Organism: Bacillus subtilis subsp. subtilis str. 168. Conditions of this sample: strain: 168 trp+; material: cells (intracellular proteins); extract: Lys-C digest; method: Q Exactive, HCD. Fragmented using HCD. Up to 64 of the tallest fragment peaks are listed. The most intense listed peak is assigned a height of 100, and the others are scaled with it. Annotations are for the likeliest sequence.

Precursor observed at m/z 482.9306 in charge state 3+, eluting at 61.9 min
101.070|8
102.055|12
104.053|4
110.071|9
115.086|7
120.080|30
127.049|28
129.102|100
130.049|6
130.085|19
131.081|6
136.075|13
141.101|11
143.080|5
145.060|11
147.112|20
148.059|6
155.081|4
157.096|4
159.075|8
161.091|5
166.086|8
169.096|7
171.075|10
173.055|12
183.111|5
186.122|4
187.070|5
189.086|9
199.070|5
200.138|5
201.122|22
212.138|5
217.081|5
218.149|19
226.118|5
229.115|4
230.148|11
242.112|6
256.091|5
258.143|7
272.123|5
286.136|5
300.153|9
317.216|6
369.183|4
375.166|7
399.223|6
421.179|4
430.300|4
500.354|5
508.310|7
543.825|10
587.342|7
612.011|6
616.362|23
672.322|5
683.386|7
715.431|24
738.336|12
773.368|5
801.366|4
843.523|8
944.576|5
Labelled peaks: 102.055 immonium E; 129.102 y(1)-H2O; 130.085 y(1)-NH3; 145.060 a(2); 147.112 y(1); 173.055 b(2); 200.138 y(2)-H2O; 201.122 y(2)-NH3; 218.149 y(2); 256.091 b(3)-H2O; 286.136 int VGE; 300.153 int GEL; 317.216 y(3); 399.223 int VGEL; 430.300 y(4); 508.310 y(10)++; 543.825 y(11)++; 587.342 y(12)++; 616.362 y(6); 715.431 y(7); 843.523 y(8); 944.576 y(9)
ID: GDTSAATKVGELVAK, probability 0.99
Molecular formula: C61H107N17O23; Theoretical neutral mass: 1445.7726 Da; Matched intensity: 52%; From protein: Large ribosomal subunit protein uL18 (rplR, P46899); Protein's organism: Bacillus subtilis; Stretches of unproven order: G1-D2, G10-E11